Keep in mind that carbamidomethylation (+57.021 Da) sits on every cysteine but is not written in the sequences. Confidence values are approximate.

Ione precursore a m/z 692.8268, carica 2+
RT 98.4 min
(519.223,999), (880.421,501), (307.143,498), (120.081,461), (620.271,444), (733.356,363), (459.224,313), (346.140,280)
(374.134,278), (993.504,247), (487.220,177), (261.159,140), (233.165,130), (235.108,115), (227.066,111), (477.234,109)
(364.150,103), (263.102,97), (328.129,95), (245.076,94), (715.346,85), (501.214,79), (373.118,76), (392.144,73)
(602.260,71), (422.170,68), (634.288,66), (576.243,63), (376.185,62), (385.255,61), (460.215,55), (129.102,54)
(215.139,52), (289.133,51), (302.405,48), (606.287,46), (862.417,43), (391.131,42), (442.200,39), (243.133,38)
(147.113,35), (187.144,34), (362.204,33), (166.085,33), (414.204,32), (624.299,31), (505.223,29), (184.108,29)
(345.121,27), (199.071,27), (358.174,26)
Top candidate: EN[Deamidated]FLFLTPDCK
Estimated probability: 98%
Modifications: deamidation on N2
Theoretical neutral mass: 1383.6381 Da
Share of listed intensity explained: 82%
Bonds covered: 9 of 10
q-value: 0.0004
Measured neutral mass: 1383.639 Da
Peak identities: 120.081 immonium F; 129.102 y1-H2O; 147.113 y1; 187.144 int(LT-CO); 215.139 int(LT); 227.066 b2-H2O; 233.165 int(FL-CO); 235.108 int(N[Deamidated]F-CO); 245.076 b2; 261.159 int(FL); 263.102 int(N[Deamidated]F); 289.133 y2-H2O; 307.143 y2; 358.174 y6-H2O 2+; 362.204 int(FLT); 364.150 a3; 373.118 int(PDC); 374.134 b3-H2O; 376.185 int(N[Deamidated]FL); 392.144 b3; 422.170 y3; 477.234 a4; 487.220 b4-H2O; 501.214 y4-H2O; 505.223 b4; 519.223 y4; 602.260 y5-H2O; 620.271 y5; 634.288 b5-H2O; 715.346 y6-H2O; 733.356 y6; 862.417 y7-H2O; 880.421 y7; 993.504 y8

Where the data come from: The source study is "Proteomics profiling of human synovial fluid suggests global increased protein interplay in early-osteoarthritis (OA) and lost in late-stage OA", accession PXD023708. The sample is from Homo sapiens. Conditions of this sample: material: synovial fluid; clinical group: knee osteoarthritis. enzyme=trypsin. Measured on Q Exactive HF-X (HCD).